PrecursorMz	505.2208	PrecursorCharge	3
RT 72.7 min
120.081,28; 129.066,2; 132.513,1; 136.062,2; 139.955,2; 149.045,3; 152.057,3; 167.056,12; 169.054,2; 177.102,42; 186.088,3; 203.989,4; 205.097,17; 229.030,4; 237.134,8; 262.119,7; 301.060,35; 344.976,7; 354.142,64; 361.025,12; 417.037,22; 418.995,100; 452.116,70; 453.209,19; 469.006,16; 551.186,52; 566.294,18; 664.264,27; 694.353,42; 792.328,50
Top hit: GFGFGQGAGALVHS[Phospho]E - highly likely, 90%
PTMs: phosphorylation on S14
Elemental formula: C64H93N18O23P
Error: +0.5 ppm
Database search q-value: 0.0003
Protein match: Cysteine and glycine-rich protein 1 (Csrp1, P97315)
Residues: 179-193
Organism: Mus musculus
Precursor neutral mass: 1512.641 Da
Residues whose order the peaks leave open: G1-F2, F4-A8, G9-A10, H13-E15
Peak assignments:
120.081,28 "imm(F)"; 129.066,2 "GA internal"; 132.513,1 "?"; 136.062,2 "?"; 139.955,2 "?"; 149.045,3 "?"; 152.057,3 "?"; 167.056,12 "?"; 169.054,2 "?"; 177.102,42 "a2"; 186.088,3 "GQ internal"; 203.989,4 "?"; 205.097,17 "b2"; 229.030,4 "?"; 237.134,8 "VH internal"; 262.119,7 "b3"; 301.060,35 "?"; 344.976,7 "?"; 354.142,64 "y3-H3PO4"; 361.025,12 "?"; 417.037,22 "?"; 418.995,100 "?"; 452.116,70 "y3"; 453.209,19 "y4-H3PO4"; 469.006,16 "?"; 551.186,52 "y4"; 566.294,18 "y5-H3PO4"; 664.264,27 "y5"; 694.353,42 "y7-H3PO4"; 792.328,50 "y7"

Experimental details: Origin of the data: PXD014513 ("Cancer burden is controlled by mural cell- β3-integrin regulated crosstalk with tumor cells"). The sample was prepared from Mus musculus. Experimental condition: extract: TiO2 phosphopeptide enrichment. The protein sample was treated with trypsin for digestion. Instrument used: Q Exactive Plus.